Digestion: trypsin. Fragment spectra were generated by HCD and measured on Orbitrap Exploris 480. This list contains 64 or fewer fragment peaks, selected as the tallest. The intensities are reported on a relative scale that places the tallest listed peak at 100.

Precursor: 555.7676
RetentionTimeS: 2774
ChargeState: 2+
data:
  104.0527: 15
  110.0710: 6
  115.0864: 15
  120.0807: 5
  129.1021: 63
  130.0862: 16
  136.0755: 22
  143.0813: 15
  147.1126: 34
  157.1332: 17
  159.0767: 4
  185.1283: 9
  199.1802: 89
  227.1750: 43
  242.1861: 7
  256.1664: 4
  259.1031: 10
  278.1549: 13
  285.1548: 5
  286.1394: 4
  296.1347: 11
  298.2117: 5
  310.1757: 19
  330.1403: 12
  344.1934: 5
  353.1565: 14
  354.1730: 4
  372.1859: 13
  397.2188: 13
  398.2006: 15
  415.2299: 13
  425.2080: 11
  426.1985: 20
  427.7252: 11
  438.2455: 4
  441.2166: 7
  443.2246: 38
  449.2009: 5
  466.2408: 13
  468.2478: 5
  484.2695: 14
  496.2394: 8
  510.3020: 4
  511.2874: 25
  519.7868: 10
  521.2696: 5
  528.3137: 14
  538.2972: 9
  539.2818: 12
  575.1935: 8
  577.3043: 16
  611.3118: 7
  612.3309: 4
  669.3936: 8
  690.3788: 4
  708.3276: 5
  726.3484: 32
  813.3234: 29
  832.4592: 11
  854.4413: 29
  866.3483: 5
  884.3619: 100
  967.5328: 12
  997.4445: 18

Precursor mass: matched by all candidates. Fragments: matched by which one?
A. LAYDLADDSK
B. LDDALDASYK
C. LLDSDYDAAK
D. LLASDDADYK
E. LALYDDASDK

D, peptide LLASDDADYK. Tally of matched b and y ions: 3 for A, 4 for B, 4 for C, 8 for D and 5 for E.

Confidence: 99%
Fragment ions: 129.1021 [y1-H2O], 130.0862 [y1-NH3], 136.0755 [imm. Y], 147.1126 [y1], 199.1802 [a2], 227.1750 [b2], 298.2117 [b3], 310.1757 [y2], 496.2394 [y4], 813.3234 [y7], 866.3483 [y8-H2O], 884.3619 [y8], 997.4445 [y9]
Likely interfering peptide: AALKDGLYMK/2 at m/z 555.30, with 143.0813 [b2], 256.1664 [b3], 278.1549 [y2], 441.2166 [y3], 669.3936 [b7], 726.3484 [y6], 832.4592 [b8], 854.4413 [y7], 967.5328 [y8]